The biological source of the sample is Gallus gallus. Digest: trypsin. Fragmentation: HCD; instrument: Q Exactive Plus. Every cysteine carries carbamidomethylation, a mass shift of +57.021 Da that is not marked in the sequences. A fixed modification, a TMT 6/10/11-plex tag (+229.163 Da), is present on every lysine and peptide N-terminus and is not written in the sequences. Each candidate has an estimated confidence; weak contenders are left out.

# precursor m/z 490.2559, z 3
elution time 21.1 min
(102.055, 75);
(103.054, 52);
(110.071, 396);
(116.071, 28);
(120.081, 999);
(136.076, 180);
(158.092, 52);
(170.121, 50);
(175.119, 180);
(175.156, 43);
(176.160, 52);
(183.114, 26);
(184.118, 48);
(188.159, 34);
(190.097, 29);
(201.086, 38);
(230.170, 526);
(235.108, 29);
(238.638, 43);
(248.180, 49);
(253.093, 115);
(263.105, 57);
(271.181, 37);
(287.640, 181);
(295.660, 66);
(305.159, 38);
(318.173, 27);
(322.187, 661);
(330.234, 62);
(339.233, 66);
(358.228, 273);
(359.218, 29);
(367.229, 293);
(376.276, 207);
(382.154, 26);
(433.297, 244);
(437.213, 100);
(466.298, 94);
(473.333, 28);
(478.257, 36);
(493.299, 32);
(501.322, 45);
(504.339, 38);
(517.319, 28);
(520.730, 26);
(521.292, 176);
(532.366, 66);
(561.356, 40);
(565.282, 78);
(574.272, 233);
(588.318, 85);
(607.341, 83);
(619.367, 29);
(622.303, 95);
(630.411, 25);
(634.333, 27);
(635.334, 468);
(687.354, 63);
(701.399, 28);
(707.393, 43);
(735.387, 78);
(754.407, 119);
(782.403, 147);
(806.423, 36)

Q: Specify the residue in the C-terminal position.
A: That is arginine (R).

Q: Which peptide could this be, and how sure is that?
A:
#1 QYNFIHDFR (confidence 0.99)

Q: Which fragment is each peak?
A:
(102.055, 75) unassigned;
(103.054, 52) unassigned;
(110.071, 396) imm(H);
(116.071, 28) unassigned;
(120.081, 999) imm(F);
(136.076, 180) imm(Y);
(158.092, 52) y1-NH3;
(170.121, 50) unassigned;
(175.119, 180) y1;
(175.156, 43) unassigned;
(176.160, 52) unassigned;
(183.114, 26) unassigned;
(184.118, 48) unassigned;
(188.159, 34) unassigned;
(190.097, 29) unassigned;
(201.086, 38) unassigned;
(230.170, 526) intact tag;
(235.108, 29) unassigned;
(238.638, 43) unassigned;
(248.180, 49) unassigned;
(253.093, 115) internal HD;
(263.105, 57) unassigned;
(271.181, 37) unassigned;
(287.640, 181) y4++;
(295.660, 66) unassigned;
(305.159, 38) y2-NH3;
(318.173, 27) unassigned;
(322.187, 661) y2;
(330.234, 62) a1;
(339.233, 66) unassigned;
(358.228, 273) b1;
(359.218, 29) unassigned;
(367.229, 293) unassigned;
(376.276, 207) unassigned;
(382.154, 26) unassigned;
(433.297, 244) unassigned;
(437.213, 100) y3;
(466.298, 94) unassigned;
(473.333, 28) unassigned;
(478.257, 36) unassigned;
(493.299, 32) a2;
(501.322, 45) unassigned;
(504.339, 38) unassigned;
(517.319, 28) unassigned;
(520.730, 26) unassigned;
(521.292, 176) b2;
(532.366, 66) unassigned;
(561.356, 40) unassigned;
(565.282, 78) b7-H2O++;
(574.272, 233) y4;
(588.318, 85) unassigned;
(607.341, 83) a3;
(619.367, 29) unassigned;
(622.303, 95) unassigned;
(630.411, 25) unassigned;
(634.333, 27) unassigned;
(635.334, 468) b3;
(687.354, 63) y5;
(701.399, 28) unassigned;
(707.393, 43) unassigned;
(735.387, 78) unassigned;
(754.407, 119) a4;
(782.403, 147) b4;
(806.423, 36) unassigned

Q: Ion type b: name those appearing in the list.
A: b1, b2, b3 and b4.

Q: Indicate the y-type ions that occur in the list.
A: y1, y2, y3, y4 and y5.